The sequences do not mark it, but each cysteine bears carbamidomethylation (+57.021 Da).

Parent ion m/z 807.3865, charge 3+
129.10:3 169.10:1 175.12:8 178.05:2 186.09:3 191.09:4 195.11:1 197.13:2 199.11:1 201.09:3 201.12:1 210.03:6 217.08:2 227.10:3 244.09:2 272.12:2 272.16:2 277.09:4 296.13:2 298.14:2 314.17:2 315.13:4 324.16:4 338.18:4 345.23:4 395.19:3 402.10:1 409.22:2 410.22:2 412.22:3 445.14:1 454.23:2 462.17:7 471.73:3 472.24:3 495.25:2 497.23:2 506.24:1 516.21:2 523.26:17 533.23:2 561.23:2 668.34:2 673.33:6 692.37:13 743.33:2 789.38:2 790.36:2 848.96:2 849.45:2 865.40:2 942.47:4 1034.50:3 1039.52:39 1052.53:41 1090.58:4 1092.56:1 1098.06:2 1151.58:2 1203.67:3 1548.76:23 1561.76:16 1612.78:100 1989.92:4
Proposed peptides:
#1 STENEGAAVPPEAQPPTAPQASDR - uncertain, 60%
Observed mass: 2419.138 Da
Matched peaks: {"175.12": "y1", "471.73": "y9^2", "472.24": "y9^2 13C", "673.33": "y6", "942.47": "y9", "1039.52": "y10", "1561.76": "y15"}

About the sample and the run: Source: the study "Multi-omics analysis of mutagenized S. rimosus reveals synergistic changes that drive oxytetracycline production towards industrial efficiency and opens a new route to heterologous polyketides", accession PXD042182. The sample comes from Streptomyces rimosus subsp. rimosus. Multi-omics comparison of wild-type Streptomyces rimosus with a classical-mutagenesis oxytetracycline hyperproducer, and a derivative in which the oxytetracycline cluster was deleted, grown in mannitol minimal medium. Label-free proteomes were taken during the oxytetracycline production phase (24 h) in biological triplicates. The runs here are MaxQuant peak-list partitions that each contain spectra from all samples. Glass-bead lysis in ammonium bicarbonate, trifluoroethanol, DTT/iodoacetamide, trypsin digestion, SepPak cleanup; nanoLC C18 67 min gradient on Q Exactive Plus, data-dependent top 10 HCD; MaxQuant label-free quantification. Conditions of this sample: material: cells. Cleaved with trypsin. Fragment m/z values are singly charged equivalents where a charge could be assigned, and as recorded otherwise.